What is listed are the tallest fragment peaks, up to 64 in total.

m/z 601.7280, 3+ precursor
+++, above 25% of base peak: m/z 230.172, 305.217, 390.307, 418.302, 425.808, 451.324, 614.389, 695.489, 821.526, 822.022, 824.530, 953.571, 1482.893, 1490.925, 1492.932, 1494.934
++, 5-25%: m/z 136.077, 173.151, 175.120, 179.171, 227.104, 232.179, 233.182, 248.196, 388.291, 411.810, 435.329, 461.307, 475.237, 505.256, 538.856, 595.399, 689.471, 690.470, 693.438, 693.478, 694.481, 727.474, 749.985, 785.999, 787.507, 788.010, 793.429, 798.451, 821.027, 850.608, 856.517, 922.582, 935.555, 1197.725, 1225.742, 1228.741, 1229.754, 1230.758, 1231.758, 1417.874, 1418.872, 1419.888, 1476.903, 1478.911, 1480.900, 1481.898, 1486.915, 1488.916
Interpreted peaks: y(1)+ +K(tmtpro) 451.32, y(2)+ +Y 614.39, y(3)+ +L 727.47, y(4)+ +E 856.52, y(5)+ +P 953.57, y(6)++ +K(tmtpro) 693.44, b(1)+ +(tmtpro)-I 418.30, b(2)+ +K(tmtpro) 850.61, b(2)++ 425.81, b(4)++ +PE 538.86, b(5)++ +L 595.40, y(5)-H2O+ 935.56, a(1)+ 390.31, imm Y 136.08, whole tag 305.22
Likeliest peptide: (tmtpro)-IK(tmtpro)PELYK(tmtpro)
Confidence: 99%
PTMs: a TMTpro tag on the N-terminus, a TMTpro tag on K2 and a TMTpro tag on K7; Elemental formula: C67[13C]21H146N12[15N]6O20; Precursor mass error: +7.4 ppm; Bond coverage: 6 of 6; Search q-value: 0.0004; Residues the ladder does not order: none

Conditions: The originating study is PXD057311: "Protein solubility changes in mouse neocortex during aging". The sample material stems from Mus musculus. Conditions of this sample: run type: fraction series; material: neocortex; fraction: basic pH fraction 30. Proteolysis: trypsin. The instrument in this experiment was Orbitrap Exploris 480; ions were fragmented by HCD.